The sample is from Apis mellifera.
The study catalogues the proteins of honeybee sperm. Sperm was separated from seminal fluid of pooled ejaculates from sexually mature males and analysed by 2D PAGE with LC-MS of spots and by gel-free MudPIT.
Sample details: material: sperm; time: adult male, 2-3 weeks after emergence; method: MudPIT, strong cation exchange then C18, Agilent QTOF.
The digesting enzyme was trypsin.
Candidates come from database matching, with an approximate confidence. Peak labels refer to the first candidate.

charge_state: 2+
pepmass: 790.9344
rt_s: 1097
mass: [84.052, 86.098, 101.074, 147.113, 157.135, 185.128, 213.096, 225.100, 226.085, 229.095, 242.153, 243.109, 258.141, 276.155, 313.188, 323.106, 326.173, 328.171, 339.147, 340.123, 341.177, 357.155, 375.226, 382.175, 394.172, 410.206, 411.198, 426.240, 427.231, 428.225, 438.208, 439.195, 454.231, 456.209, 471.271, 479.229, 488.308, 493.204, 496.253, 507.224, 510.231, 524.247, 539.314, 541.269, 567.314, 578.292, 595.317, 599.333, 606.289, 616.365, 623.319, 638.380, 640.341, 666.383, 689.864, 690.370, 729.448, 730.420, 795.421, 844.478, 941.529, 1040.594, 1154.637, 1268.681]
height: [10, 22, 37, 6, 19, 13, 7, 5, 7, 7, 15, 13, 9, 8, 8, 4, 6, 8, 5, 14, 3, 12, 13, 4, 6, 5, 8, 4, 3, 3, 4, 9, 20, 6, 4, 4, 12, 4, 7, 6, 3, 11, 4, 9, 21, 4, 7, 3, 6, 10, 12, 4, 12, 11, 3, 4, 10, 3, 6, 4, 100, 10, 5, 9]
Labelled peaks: 86.098 is imm. L/I, 101.074 is imm. Q, 147.113 is y1, 157.135 is a2, 185.128 is b2, 229.095 is int(NN), 242.153 is int(LQ), 243.109 is int(QN), 258.141 is y2-H2O, 276.155 is y2, 313.188 is b3, 326.173 is int(PDI), 357.155 is int(QNN), 375.226 is y3, 410.206 is b4-NH3, 427.231 is b4, 454.231 is int(PDIQ), 471.271 is y8++, 488.308 is y4, 524.247 is b5-NH3, 541.269 is b5, 567.314 is int(PDIQI), 599.333 is y5-NH3, 616.365 is y5, 623.319 is b6-NH3, 640.341 is b6, 666.383 is int(PDIQIV), 689.864 is y12-H2O++, 690.370 is y12-NH3++, 729.448 is y6, 844.478 is y7, 941.529 is y8, 1040.594 is y9, 1154.637 is y10, 1268.681 is y11
Best candidate: ALQNNVPDIQIVEK [99%]
Modifications: none | Elemental formula: C69H117N19O23 | Monoisotopic mass: 1579.8570 Da | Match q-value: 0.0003 | Source protein: L-2-hydroxyglutarate dehydrogenase, mitochondrial (410999, A0A7M7GZX1) | Protein positions: 151-164 | Species: Apis mellifera | Precursor neutral mass: 1579.854 Da | Residues the ladder does not order: A1-L2